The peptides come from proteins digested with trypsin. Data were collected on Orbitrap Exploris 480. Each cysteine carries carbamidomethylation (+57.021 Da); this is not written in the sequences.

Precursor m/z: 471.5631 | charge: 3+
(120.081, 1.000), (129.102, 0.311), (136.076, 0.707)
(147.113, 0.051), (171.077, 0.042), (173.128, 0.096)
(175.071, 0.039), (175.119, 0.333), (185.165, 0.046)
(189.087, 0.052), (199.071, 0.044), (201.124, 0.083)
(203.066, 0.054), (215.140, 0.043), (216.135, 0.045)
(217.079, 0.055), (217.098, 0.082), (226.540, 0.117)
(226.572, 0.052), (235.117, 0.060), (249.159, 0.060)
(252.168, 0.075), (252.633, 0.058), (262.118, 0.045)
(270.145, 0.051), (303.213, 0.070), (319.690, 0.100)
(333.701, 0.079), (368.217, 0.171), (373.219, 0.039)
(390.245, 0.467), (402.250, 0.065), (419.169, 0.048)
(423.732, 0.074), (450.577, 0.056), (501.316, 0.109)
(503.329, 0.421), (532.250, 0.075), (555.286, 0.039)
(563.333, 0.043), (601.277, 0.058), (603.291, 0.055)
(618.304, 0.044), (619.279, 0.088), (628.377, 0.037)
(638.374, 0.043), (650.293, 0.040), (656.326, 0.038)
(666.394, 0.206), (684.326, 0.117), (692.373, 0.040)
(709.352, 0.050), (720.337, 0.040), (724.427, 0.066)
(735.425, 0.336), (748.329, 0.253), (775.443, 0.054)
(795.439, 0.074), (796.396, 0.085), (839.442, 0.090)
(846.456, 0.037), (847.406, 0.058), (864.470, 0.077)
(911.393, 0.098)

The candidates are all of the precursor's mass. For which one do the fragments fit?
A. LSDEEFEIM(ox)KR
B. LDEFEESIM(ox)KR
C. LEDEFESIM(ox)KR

Chosen: A (LSDEEFEIM(ox)KR). Per candidate, the matched b and y ions number 7 for A, 4 for B and 4 for C.

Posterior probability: 0.99
Fragment annotation: 175.119 = y1 +R | 303.213 = y2 +K | 563.333 = y4 +IM(ox) | 692.373 = y5 +E | 839.442 = y6 +F | 650.293 = y10++ | 201.124 = b2 +LS | 628.377 = y5-CH4SO | 775.443 = y6-CH4SO | 173.128 = a2 | 120.081 = Imm-F
Another precursor seems to contribute: FNSSIEPHVINR [z=3] - 262.118 = b2 | 501.316 = y4 | 638.374 = y5 | 735.425 = y6 | 864.470 = y7